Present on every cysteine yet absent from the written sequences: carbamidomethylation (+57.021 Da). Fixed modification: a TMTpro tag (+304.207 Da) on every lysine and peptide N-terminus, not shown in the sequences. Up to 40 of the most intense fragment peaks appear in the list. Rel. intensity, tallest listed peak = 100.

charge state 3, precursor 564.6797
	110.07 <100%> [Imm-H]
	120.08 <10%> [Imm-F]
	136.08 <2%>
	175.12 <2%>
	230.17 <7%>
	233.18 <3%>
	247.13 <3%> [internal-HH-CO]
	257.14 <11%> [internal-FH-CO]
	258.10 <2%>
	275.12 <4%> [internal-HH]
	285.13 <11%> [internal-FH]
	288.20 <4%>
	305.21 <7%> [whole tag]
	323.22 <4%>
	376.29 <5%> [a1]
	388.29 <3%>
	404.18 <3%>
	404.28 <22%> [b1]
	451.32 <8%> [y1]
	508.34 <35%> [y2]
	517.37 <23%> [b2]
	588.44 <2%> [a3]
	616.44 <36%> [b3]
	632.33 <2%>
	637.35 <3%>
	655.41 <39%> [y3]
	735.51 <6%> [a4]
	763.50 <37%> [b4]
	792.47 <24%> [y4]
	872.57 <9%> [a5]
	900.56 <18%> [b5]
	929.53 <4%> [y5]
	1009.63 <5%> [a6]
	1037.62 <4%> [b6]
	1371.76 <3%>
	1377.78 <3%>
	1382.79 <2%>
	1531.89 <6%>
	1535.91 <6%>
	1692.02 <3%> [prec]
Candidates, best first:
- VIVFHHFGK - 99%
Chemical formula: C70[13C]14H128N16[15N]4O16
Precursor error: +0.3 ppm
Intensity explained: 89%
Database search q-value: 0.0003
From protein: Carnitine O-acetyltransferase (CRAT, A0A9F2RDZ1)
Residues: 439-447
Observed mass: 1691.017 Da

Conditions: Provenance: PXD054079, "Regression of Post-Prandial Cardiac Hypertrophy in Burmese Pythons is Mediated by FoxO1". This sample is of Python bivittatus origin. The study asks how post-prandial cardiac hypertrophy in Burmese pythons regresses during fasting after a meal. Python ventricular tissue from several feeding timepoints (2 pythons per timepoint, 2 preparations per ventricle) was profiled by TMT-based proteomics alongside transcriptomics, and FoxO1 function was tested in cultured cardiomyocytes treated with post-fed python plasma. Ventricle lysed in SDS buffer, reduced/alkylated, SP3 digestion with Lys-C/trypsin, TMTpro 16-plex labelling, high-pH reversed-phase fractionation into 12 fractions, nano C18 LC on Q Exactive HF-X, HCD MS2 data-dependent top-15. Recorded for this sample: material: heart ventricle tissue; mixed: pooled feeding timepoints (TMT multiplex). The enzyme used for digestion was trypsin. Data acquired on Q Exactive HF-X. Note that fragments of known charge are reported as if singly charged.